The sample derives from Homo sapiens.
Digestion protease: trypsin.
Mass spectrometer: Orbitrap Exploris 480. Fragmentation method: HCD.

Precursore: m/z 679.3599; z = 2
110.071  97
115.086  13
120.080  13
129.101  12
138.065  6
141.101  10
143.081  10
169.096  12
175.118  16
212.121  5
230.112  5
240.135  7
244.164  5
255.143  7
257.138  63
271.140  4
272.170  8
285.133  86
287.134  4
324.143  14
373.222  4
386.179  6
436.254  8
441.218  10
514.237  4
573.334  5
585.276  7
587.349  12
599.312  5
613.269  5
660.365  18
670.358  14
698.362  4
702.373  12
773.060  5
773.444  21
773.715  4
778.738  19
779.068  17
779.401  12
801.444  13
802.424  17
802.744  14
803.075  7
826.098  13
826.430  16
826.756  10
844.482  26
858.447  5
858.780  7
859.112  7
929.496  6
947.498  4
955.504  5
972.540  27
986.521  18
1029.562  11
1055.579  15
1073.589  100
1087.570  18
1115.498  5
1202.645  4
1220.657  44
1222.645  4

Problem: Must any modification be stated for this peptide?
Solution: The answer is no.

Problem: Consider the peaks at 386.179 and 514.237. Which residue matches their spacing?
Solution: Gap 128.058: glutamine (Q), residue mass 128.059.

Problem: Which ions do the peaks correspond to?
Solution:
y1: 175.12
y2: 272.17
y3: 373.22
y5: 573.33
y6: 660.37
y7: 773.44
y8: 844.48
y9: 972.54
y10: 1073.59
y11: 1220.66
b2: 285.13
b3: 386.18
b4: 514.24
b5: 585.28
b6: 698.36
y2-NH3: 255.14
y9-NH3: 955.50
y10-H2O: 1055.58
y11-H2O: 1202.65
a2: 257.14
precursor-H2O 2+: 670.36
internal TQ: 230.11
Imm-H: 110.07
Imm-F: 120.08

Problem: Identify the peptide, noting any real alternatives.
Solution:
- HFTQALSTVTPR - high

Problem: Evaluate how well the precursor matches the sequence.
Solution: m/z (calc) = 679.3648; error = -7.2 ppm.

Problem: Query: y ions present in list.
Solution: y1, y2, y3, y5, y6, y7, y8, y9, y10 and y11.

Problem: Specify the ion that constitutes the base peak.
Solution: The signal at m/z 1073.589 corresponds to y10, namely the last 10 residues (TQALSTVTPR), charge 1+.